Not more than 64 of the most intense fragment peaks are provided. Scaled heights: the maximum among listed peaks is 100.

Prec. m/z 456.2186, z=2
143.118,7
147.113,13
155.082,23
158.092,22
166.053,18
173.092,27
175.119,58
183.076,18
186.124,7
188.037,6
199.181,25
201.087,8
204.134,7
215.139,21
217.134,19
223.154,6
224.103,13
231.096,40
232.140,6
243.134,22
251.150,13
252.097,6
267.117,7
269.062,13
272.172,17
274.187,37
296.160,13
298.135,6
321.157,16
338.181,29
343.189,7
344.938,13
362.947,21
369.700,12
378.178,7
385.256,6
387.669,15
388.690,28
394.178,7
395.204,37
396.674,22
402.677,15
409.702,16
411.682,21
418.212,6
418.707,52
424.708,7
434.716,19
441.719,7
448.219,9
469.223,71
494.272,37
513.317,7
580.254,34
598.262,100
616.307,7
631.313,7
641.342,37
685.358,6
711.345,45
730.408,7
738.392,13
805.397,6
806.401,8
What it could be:
1) EALEMYR | high
Molecular formula: C39H62N10O13S | Calculated mass: 910.4219 Da | Mass error: +0.9 ppm | Share of listed intensity explained: 36% | Bonds covered: 5 of 6 | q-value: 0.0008 | Organism: Rattus norvegicus | Precursor neutral mass: 910.423 Da | Residues the ladder does not order: E1-A2
Fragment matches:
175.12 → y(1)
338.18 → y(2)
469.22 → y(3)
598.26 → y(4)
711.35 → y(5)
201.09 → b(2)
158.09 → y(1)-NH3
321.16 → y(2)-NH3
580.25 → y(4)-H2O
183.08 → b(2)-H2O
296.16 → b(3)-H2O
173.09 → a(2)

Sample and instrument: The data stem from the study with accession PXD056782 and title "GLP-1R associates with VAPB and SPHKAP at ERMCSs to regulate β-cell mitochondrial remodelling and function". Source organism: Rattus norvegicus. The sample was digested using trypsin. Acquisition details: instrument Q Exactive, fragmentation HCD.